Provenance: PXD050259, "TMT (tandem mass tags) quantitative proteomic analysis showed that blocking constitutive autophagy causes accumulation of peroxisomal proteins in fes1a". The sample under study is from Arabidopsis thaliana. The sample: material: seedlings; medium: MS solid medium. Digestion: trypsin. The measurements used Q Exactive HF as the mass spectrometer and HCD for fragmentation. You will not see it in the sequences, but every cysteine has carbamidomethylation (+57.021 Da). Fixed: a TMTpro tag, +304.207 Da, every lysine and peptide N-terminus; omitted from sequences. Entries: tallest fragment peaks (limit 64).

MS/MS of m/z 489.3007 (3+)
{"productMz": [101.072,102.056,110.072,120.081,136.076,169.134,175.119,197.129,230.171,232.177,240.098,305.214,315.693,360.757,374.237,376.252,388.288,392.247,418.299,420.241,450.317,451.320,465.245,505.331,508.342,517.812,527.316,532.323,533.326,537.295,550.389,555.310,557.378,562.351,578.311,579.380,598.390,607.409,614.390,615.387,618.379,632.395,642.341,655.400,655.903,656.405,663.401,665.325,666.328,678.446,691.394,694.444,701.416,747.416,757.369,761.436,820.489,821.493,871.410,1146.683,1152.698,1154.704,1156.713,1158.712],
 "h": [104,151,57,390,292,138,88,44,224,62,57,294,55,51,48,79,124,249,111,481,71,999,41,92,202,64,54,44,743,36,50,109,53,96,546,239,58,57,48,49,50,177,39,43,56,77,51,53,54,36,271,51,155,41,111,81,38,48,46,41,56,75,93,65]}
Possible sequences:
#1 DIPAASGVK - 99%
Chemical formula: C53[13C]14H114N12[15N]4O19
Calculated monoisotopic mass: 1464.8797 Da
Error: +0.4 ppm
Peaks accounted for:
- whole tag, 305.214
- y5-H2O 2+, 374.237
- a1, 392.247
- b1, 420.241
- y1, 451.320
- a2, 505.331
- b2, 533.326
- y2, 550.389
- y3, 607.409
- y4, 694.444
- b4, 701.416